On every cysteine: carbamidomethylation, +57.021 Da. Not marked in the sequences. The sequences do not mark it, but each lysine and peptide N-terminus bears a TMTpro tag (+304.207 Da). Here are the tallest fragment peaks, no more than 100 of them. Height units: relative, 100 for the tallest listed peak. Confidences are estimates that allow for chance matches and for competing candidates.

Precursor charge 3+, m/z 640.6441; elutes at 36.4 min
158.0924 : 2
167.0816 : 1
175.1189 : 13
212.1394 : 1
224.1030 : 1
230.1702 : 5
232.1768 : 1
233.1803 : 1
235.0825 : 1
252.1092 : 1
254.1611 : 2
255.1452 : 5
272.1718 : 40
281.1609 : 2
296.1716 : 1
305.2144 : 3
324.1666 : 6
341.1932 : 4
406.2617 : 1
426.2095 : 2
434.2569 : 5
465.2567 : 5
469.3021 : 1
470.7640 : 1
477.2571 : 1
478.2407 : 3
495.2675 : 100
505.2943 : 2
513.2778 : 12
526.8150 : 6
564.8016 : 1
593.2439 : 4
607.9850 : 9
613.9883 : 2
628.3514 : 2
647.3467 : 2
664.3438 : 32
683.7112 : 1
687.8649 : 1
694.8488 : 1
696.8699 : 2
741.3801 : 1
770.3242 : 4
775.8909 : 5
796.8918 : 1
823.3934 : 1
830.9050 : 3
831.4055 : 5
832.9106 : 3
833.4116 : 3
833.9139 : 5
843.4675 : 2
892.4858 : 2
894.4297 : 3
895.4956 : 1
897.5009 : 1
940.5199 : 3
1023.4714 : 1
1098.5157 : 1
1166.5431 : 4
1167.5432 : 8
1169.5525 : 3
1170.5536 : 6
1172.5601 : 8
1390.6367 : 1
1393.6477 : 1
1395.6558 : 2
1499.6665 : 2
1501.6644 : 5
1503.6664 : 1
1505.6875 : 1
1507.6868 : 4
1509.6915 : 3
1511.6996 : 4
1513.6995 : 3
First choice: EAKDCDPGS(ph)PR
Match confidence: high, 99%
Other contenders: none
Modifications: phosphorylation on S9 | Chemical formula: C64[13C]14H129N18[15N]4O29PS | Monoisotopic mass: 1918.9105 Da | Error: -0.0 ppm | Cleavages seen: 8 of 10 | Organism: Homo sapiens | Neutral mass: 1918.910 Da
Labelled peaks: 158.0924 [y1-NH3]; 175.1189 [y1]; 254.1611 [y2-H2O]; 255.1452 [y2-NH3]; 272.1718 [y2]; 305.2144 [tag ion]; 341.1932 [y3-H3PO4]; 406.2617 [a1]; 434.2569 [b1]; 469.3021 [b3++]; 495.2675 [y5-H3PO4]; 505.2943 [b2]; 526.8150 [b4++]; 593.2439 [y5]; 607.9850 [precursor-H3PO4+++]; 664.3438 [b6++]; 694.8488 [y10-H3PO4++]; 741.3801 [b8++]; 770.3242 [y7-H3PO4]; 775.8909 [b9-H3PO4++]; 823.3934 [internal KDCD]

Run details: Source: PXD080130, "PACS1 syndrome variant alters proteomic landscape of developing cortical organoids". Species: Homo sapiens. Conditions of this sample: material: cortical organoids. Proteins were proteolysed with trypsin. The instrument was Orbitrap Fusion Lumos, and the fragmentation method was HCD.